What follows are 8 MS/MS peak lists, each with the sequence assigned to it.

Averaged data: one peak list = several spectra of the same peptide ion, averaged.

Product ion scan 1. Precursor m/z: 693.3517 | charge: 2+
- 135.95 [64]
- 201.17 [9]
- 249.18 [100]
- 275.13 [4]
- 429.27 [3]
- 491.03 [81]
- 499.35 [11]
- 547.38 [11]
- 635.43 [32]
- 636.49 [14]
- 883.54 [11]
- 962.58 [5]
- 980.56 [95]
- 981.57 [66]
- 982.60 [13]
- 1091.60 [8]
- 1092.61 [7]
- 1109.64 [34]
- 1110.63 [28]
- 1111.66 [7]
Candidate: YIEPTFHHVSR
Assignment confidence: 0.90
Chemical formula: C64H92N18O17 | Theoretical neutral mass: 1384.6888 Da
Peak annotations: 249.18 (a2+) | 980.56 (y8+) | 491.03 (y8++) | 981.57 (y8+ iso1) | 1109.64 (y9+) | 635.43 (y5+) | 1110.63 (y9+ iso1) | 636.49 (y5+ iso1) | 883.54 (y7+) | 1091.60 (y9-H2O+) | 962.58 (y8-H2O+)

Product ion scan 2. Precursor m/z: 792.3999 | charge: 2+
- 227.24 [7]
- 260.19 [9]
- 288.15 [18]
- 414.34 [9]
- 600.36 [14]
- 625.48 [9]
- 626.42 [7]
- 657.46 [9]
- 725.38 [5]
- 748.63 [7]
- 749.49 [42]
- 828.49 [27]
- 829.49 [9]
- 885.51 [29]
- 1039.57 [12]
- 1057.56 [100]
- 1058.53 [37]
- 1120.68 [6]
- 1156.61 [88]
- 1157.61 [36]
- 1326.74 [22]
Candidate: WAGIVN[+0.9840]GGGGGGSIGAPR
Assignment confidence: 0.90
Chemical formula: C68H106N22O22 | Theoretical neutral mass: 1582.7852 Da
Peak annotations: 1057.56 (y13+) | 1156.61 (y14+) | 1058.53 (y13+ iso1) | 1157.61 (y14+ iso1) | 885.51 (y11+) | 828.49 (y10+) | 1326.74 (y16+) | 600.36 (y6+) | 1039.57 (y13-H2O+) | 625.48 (b6-NH3+) | 657.46 (y7+) | 829.49 (y10+ iso1)

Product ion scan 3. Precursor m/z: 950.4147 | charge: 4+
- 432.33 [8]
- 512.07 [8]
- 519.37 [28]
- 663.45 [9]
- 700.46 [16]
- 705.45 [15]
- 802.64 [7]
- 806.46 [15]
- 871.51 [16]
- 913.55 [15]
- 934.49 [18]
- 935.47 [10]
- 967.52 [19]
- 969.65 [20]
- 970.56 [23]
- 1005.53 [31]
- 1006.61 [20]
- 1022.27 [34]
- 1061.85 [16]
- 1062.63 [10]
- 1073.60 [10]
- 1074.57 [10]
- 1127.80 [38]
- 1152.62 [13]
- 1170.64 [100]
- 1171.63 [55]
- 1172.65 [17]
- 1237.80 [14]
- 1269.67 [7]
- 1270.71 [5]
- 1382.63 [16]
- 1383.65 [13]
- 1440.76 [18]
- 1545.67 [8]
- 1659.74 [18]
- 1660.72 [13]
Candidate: YGFEHATQAC[+57.0215]C[+57.0215]GYGGPPLNYDGNVPC[+57.0215]GHTVSLDGK
Assignment confidence: 0.99
Chemical formula: C163H236N46O54S3 | Theoretical neutral mass: 3797.6297 Da
Peak annotations: 1170.64 (y11+) | 1171.63 (y11+ iso1) | 1127.80 (y22++) | 1022.27 (y19++) | 1005.53 (b9+) | 519.37 (y5+) | 1006.61 (b9+ iso1) | 1659.74 (b15+) | 1440.76 (y14+) | 934.49 (b8+) | 1382.63 (b12+) | 913.55 (y9+) | 705.45 (b6+) | 806.46 (b7+) | 1237.80 (y24++) | 1152.62 (y11-H2O+) | 1660.72 (b15+ iso1) | 1383.65 (b12+ iso1) | 935.47 (b8+ iso1) | 1073.60 (y10+) | 663.45 (b11++) | 432.33 (y4+) | 1545.67 (b13+) | 1269.67 (y12+) | 1270.71 (y12+ iso1)

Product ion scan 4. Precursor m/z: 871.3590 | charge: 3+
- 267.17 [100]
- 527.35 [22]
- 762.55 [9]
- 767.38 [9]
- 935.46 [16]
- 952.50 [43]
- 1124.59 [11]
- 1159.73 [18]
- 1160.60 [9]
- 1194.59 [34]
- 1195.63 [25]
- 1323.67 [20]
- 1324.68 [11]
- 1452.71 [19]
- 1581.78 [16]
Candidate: YMSAEGQYTEEELEMYMENHK
Assignment confidence: 0.90
Chemical formula: C111H162N26O41S3 | Theoretical neutral mass: 2611.0553 Da
Peak annotations: 267.17 (a2+) | 952.50 (y7+) | 1194.59 (y9+) | 1195.63 (y9+ iso1) | 527.35 (y4+) | 1323.67 (y10+) | 1452.71 (y11+) | 1159.73 (y19++) | 935.46 (y7-NH3+) | 1581.78 (y12+) | 1324.68 (y10+ iso1) | 767.38 (b7+)

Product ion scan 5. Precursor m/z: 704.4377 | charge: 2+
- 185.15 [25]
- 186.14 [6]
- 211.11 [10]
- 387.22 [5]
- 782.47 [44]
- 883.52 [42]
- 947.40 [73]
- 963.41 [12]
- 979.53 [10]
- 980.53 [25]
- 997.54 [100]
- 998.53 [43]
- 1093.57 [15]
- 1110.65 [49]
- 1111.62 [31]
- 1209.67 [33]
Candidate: VVVLNTANLPLVR
Assignment confidence: 0.99
Chemical formula: C64H114N18O17 | Theoretical neutral mass: 1406.8609 Da
Peak annotations: 997.54 (y9+) | 1110.65 (y10+) | 782.47 (y7+) | 998.53 (y9+ iso1) | 883.52 (y8+) | 1209.67 (y11+) | 1111.62 (y10+ iso1) | 185.15 (y3-H2O++) | 980.53 (y9-NH3+) | 1093.57 (y10-NH3+) | 979.53 (y9-H2O+) | 387.22 (y3+)

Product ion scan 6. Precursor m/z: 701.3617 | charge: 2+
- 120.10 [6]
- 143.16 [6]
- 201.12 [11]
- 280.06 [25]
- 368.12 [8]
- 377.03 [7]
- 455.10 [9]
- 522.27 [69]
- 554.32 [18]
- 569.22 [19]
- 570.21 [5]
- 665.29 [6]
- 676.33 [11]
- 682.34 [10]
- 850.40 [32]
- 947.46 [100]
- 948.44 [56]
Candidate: YYQPPALAPEPR
Assignment confidence: 0.90
Chemical formula: C66H96N16O18 | Theoretical neutral mass: 1400.7089 Da
Peak annotations: 947.46 (y9+) | 948.44 (y9+ iso1) | 850.40 (y8+) | 569.22 (y5+) | 682.34 (y6+) | 455.10 (b3+) | 368.12 (y7-H2O++) | 377.03 (y7++) | 665.29 (y6-NH3+) | 570.21 (y5+ iso1)

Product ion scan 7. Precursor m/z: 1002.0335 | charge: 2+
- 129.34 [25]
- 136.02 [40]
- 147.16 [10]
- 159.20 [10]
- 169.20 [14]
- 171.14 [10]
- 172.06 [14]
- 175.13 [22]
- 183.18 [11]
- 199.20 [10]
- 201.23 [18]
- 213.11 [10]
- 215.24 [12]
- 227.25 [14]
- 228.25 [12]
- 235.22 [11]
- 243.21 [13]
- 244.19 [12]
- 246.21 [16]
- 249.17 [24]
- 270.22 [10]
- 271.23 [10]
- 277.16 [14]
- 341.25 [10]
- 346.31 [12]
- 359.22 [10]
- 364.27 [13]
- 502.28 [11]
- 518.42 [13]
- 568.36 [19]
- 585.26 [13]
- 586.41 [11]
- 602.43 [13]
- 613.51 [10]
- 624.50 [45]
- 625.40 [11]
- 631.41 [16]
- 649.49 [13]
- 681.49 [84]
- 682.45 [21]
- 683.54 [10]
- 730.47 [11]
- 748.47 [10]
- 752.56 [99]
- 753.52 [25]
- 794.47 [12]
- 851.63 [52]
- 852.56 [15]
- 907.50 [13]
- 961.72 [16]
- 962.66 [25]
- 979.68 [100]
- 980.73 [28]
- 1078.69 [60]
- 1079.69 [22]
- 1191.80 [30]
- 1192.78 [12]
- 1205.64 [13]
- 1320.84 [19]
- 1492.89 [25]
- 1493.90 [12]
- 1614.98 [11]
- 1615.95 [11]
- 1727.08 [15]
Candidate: YLSFGDELVQVAGPPAIAR
Assignment confidence: 0.99
Chemical formula: C92H143N23O27 | Theoretical neutral mass: 2002.0524 Da
Peak annotations: 979.68 (y10+) | 752.56 (y8+) | 681.49 (y7+) | 1078.69 (y11+) | 851.63 (y9+) | 624.50 (y6+) | 1191.80 (y12+) | 980.73 (y10+ iso1) | 753.52 (y8+ iso1) | 1492.89 (y15+) | 962.66 (y10-NH3+) | 249.17 (a2+) | 175.13 (y1+) | 1079.69 (y11+ iso1) | 682.45 (y7+ iso1) | 568.36 (b5+) | 1320.84 (y13+) | 246.21 (y2+) | 852.56 (y9+ iso1) | 1727.08 (y17+) | 277.16 (b2+) | 364.27 (b3+) | 907.50 (b8-H2O+) | 346.31 (b3-H2O+) | 1493.90 (y15+ iso1) | 794.47 (b7-H2O+) | 1192.78 (y12+ iso1) | 625.40 (y6+ iso1) | 359.22 (y3+) | 341.25 (y3-H2O+)

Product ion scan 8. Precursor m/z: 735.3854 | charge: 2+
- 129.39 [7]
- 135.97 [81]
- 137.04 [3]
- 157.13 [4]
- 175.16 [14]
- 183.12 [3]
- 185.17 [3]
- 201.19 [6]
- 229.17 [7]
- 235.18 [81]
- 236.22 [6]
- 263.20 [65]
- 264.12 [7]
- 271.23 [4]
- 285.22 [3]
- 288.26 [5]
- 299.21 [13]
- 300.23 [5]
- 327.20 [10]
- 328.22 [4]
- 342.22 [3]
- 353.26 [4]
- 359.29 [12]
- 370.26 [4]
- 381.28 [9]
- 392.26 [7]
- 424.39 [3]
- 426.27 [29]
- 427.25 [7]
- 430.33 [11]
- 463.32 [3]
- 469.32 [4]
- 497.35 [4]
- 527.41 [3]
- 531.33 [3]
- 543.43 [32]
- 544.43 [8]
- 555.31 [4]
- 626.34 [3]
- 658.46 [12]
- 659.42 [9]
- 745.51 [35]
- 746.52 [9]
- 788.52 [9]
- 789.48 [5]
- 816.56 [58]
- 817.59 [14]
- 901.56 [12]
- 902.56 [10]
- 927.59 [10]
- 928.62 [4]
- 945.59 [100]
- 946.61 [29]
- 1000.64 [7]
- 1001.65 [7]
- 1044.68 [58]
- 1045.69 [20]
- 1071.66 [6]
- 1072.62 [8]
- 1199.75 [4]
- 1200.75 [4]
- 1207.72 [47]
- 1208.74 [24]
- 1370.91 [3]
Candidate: VYYVEASDIAALR
Assignment confidence: 0.99
Chemical formula: C67H104N16O21 | Theoretical neutral mass: 1468.7562 Da
Peak annotations: 945.59 (y9+) | 135.97 (imm. Y) | 235.18 (a2+) | 263.20 (b2+) | 1044.68 (y10+) | 816.56 (y8+) | 1207.72 (y11+) | 745.51 (y7+) | 543.43 (y5+) | 946.61 (y9+ iso1) | 426.27 (b3+) | 1208.74 (y11+ iso1) | 1045.69 (y10+ iso1) | 175.16 (y1+) | 817.59 (y8+ iso1) | 658.46 (y6+) | 359.29 (y3+) | 430.33 (y4+) | 927.59 (y9-H2O+ or b8+) | 746.52 (y7+ iso1) | 544.43 (y5+ iso1) | 427.25 (b3+ iso1) | 288.26 (y2+) | 497.35 (a4+) | 271.23 (y2-NH3+) | 157.13 (y1-H2O+) | 626.34 (a5+) | 342.22 (y3-NH3+)

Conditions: The origin of the sample is Zea mays. Which fragmentation method? HCD. Fragment m/z values are accurate only to about 0.5.